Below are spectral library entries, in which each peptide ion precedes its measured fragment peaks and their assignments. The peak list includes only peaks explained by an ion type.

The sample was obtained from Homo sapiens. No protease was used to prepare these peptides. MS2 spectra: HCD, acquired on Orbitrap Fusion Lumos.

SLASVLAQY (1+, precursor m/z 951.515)
136.076 [144] Y immonium
173.128 [280] a2
201.123 [412] b2
272.160 [354] b3
282.181 [197] int. SVL-H2O
292.129 [289] y2-H2O
300.191 [200] int. SVL
310.139 [151] y2
313.187 [206] int. LAQ
341.182 [896] b4-H2O
359.192 [277] b4
371.229 [192] int. LASV
412.255 [166] int. VLAQ
430.267 [193] a5
440.250 [999] b5-H2O
458.261 [255] b5
553.335 [305] b6-H2O
Posterior probability: 0.99